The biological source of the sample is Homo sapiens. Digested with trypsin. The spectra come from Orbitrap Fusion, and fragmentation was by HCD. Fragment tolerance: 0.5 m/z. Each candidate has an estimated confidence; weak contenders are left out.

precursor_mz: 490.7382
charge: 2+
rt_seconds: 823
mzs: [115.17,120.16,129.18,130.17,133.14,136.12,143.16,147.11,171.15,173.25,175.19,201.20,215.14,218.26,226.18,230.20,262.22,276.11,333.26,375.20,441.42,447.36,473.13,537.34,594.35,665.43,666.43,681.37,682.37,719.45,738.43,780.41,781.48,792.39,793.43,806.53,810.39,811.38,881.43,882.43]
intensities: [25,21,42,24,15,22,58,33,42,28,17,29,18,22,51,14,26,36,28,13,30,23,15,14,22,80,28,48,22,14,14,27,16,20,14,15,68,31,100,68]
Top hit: VAESFNDAK, very strong, 99%
Elemental formula: C42H65N11O16
Precursor mass error: +0.8 ppm
Backbone bonds with an ion: 8 of 8
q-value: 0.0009
Source protein: Phenylalanine-4-hydroxylase (PAH, P00439)
Organism: Homo sapiens
Observed mass: 979.462 Da
Termini: one end was not made by the enzyme
Residues whose order the peaks leave open: none
Fragment matches: 120.16 immonium F | 129.18 y1-H2O | 143.16 a2 | 147.11 y1 | 171.15 b2 | 201.20 y2-NH3 | 218.26 y2 | 333.26 y3 | 441.42 y8^2+ | 447.36 y4 | 594.35 y5 | 681.37 y6 | 682.37 y6 M+1 | 792.39 y7-H2O | 810.39 y7 | 811.38 y7 M+1 | 881.43 y8 | 882.43 y8 M+1